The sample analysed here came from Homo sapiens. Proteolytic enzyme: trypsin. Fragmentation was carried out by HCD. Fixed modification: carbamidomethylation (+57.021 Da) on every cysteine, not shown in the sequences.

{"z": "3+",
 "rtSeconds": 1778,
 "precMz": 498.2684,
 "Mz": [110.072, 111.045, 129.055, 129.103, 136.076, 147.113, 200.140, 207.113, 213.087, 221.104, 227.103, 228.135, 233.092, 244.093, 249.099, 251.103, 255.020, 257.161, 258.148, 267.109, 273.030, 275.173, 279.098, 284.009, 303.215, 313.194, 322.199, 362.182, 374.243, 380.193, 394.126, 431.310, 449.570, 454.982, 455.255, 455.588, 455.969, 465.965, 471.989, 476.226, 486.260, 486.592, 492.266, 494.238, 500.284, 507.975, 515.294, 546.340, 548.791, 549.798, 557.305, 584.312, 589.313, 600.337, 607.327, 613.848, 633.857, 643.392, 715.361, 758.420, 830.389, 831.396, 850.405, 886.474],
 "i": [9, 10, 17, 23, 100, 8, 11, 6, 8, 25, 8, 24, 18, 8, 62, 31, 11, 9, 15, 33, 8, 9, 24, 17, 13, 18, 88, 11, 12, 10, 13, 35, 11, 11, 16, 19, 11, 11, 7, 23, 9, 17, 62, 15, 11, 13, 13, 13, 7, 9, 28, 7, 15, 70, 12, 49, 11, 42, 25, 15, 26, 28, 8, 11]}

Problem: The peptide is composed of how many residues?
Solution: It contains 12 residues.

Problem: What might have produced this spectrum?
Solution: EHLNIQDPDKRK, very high, 99%

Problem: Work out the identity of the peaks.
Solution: imm H 110.072, y1-H2O 129.103, y1 147.113, internal-LN-CO 200.140, internal-DP 213.087, internal-LN 228.135, internal-QD 244.093, b2-H2O 249.099, b2 267.109, y2 303.215, y5-H2O^2 313.194, y5^2 322.199, b3-H2O 362.182, b3 380.193, y3 431.310, y11^3 455.255, y11^3+i 455.588, b4-H2O 476.226, precursor-H2O^3 492.266, b4 494.238, y8^2 500.284, y4 546.340, y9-NH3^2 548.791, y9^2 557.305, b5-H2O 589.313, b5 607.327, y10^2 613.848, y5 643.392, y6 758.420, b7 850.405, y7 886.474